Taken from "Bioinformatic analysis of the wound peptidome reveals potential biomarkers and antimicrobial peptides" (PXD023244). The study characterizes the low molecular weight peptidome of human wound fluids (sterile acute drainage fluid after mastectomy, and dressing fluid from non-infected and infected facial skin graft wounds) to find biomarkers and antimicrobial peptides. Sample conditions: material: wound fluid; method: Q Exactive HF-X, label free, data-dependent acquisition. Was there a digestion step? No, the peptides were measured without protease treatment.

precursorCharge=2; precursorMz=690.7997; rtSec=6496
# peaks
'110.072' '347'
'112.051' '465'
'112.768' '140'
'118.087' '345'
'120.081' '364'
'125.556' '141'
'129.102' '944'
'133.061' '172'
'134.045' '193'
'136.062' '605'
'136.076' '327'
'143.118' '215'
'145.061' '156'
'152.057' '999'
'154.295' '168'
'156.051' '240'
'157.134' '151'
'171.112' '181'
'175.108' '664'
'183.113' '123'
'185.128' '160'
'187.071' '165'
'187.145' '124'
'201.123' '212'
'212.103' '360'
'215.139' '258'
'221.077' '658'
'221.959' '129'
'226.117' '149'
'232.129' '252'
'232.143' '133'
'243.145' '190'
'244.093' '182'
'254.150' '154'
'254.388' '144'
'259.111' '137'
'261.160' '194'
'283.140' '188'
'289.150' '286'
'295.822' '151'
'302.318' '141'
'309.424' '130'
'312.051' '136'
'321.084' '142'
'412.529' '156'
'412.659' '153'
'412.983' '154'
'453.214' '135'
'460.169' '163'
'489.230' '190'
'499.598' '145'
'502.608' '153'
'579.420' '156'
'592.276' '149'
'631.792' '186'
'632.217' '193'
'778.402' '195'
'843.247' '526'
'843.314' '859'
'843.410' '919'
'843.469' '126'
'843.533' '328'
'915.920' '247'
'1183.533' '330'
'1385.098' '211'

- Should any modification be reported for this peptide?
  No, none to report.

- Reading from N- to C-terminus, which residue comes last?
  Valine, written V.

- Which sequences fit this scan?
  {"ADSGEGDFLAEGGGV": "confident"}

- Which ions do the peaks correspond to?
  y1 (118.087) | imm F (120.081) | y2 (175.108) | b2 (187.071) | y3 (232.129) | y4 (289.150) | b5 (460.169) | y6 (489.230) | b7 (632.217)

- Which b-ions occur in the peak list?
  b2, b5 and b7.

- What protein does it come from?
  Fibrinogen alpha chain (FGA, P02671), residues 20 to 34.

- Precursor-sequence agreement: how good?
  The calculated m/z comes out at 690.7993, for an error of +0.5 ppm.